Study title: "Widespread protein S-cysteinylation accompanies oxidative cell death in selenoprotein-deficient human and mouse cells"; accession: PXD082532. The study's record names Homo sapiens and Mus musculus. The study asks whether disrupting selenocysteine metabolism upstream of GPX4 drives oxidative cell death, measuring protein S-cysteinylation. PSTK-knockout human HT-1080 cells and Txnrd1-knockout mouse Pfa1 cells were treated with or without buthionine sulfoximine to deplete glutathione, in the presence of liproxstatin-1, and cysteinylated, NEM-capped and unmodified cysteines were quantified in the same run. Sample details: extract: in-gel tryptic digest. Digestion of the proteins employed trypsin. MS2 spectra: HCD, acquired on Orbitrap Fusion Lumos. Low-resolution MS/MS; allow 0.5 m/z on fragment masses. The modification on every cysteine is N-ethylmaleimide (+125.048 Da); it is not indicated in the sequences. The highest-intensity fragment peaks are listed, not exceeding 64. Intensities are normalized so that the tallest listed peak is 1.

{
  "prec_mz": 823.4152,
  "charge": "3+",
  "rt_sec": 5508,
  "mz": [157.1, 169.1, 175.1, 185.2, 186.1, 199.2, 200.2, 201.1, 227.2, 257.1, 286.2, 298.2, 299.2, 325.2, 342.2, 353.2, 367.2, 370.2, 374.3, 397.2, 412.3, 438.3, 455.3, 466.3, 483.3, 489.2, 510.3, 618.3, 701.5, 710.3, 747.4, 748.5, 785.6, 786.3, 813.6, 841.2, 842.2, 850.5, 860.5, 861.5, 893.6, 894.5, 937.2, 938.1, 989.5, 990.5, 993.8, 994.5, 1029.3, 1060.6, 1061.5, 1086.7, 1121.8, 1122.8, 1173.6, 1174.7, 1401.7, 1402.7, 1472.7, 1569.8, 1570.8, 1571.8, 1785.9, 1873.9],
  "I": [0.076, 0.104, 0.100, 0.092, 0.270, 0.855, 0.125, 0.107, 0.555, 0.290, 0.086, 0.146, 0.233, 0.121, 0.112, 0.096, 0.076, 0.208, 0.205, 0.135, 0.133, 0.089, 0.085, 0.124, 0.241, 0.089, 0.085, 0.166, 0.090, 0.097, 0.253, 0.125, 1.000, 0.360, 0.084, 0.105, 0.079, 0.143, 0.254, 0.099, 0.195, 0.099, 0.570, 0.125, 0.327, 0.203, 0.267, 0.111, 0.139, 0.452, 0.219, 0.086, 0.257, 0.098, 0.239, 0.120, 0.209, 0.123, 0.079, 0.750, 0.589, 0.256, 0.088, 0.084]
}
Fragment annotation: 175.1 y1 +R; 374.3 y3 +KA; 489.2 y4 +D; 618.3 y5 +E; 747.4 y6 +E; 860.5 y7 +I; 989.5 y8 +E; 1060.6 y9 +A; 1173.6 y10 +L; 1401.7 y11 +C; 701.5 y11 2+; 1472.7 y12 +A; 1569.8 y13 +P; 785.6 y13 2+; 1785.9 y15 +SE; 893.6 y15 2+; 937.2 y16 2+ +S; 993.8 y17 2+ +L; 1029.3 y18 2+ +A; 1121.8 y20 2+ +AN; 227.2 b2 +II; 298.2 b3 +A; 412.3 b4 +N; 483.3 b5 +A; 342.2 b7 2+ +LS; 157.1 y1-H2O; 841.2 y14-H2O 2+; 466.3 b5-NH3; 199.2 a2; 748.5 y6 isotope; 1061.5 y9 isotope; 1174.7 y10 isotope; 1402.7 y11 isotope; 1570.8 y13 isotope
ID: IIANALSSEPACLAEIEEDKAR
Certainty: almost certain, 99%
PTMs: only the fixed ones
Formula: C105H174N28O38S
Theoretical neutral mass: 2467.2265 Da
Share of listed intensity explained: 69%
Backbone bonds with an ion: 18 of 21
Neutral mass: 2467.224 Da